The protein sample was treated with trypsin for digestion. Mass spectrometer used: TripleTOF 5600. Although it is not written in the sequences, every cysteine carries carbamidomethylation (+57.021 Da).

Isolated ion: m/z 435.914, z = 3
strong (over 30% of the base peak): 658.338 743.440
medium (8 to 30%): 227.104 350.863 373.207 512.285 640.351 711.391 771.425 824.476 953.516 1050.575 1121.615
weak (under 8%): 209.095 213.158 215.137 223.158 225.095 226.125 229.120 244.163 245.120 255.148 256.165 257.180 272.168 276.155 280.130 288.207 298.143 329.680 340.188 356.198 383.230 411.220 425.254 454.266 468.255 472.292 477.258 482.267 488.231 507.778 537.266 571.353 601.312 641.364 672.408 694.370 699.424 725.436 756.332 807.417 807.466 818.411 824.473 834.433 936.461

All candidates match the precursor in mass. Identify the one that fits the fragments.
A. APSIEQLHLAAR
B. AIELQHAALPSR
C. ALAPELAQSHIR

C (ALAPELAQSHIR). b and y ion matches: 0 for A, 4 for B and 13 for C.

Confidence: 0.99
Peak identities: 288.21 (y2) | 425.25 (y3) | 512.29 (y4) | 640.35 (y5) | 711.39 (y6) | 356.20 (y6(2+)) | 824.47 (y7) | 953.52 (y8) | 477.26 (y8(2+)) | 1050.58 (y9) | 350.86 (y9(3+)) | 1121.62 (y10) | 256.17 (b3) | 482.27 (b5) | 694.37 (y6-NH3) | 468.26 (y8-H2O(2+)) | 454.27 (a5) | 340.19 (int PEL)